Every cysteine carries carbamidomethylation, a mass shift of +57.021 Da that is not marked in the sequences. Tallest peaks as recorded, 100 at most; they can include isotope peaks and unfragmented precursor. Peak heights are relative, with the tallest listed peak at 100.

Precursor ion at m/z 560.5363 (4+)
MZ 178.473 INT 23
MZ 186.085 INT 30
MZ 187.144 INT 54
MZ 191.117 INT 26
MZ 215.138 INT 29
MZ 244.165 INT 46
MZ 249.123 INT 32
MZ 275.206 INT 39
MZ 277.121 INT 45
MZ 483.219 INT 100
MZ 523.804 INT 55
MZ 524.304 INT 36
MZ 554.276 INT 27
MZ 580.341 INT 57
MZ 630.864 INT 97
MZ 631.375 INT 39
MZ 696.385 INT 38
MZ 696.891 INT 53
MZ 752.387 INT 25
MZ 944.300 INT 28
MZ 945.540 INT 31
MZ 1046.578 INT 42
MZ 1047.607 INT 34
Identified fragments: 275.206 -> y2 +KK; 945.540 -> y8; 1046.578 -> y9 +T; 523.804 -> y9++; 580.341 -> y10++ +L; 630.864 -> y11++ +T; 696.385 -> y12++ +M; 752.387 -> y13-NH3++; 483.219 -> b5-H2O; 249.123 -> internal-FE-CO; 277.121 -> internal-FE; 524.304 -> y9++ isotope; 696.891 -> y12++ isotope
Rank 1: ESVNAAFEMTLTEGNKLEKK (confidence 0.90)
Calculated monoisotopic mass: 2238.1202 Da
Explained intensity: 66%
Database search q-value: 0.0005
Species: Rattus norvegicus
Measured neutral mass: 2238.116 Da

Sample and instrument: The biological source of the sample is Rattus norvegicus. The study examines how the pesticide and mitochondrial complex I inhibitor tebufenpyrad affects liver cells using proteomics. Primary rat hepatocytes were exposed for 24 hours to tebufenpyrad or a DMSO solvent control in triplicate, and both cell lysates and culture media (secretome) were analysed. Sample conditions: treatment: vehicle (DMSO); dose: 0 µM (1% DMSO); time: 24 h. The proteins underwent trypsin digestion. Spectra from Q Exactive.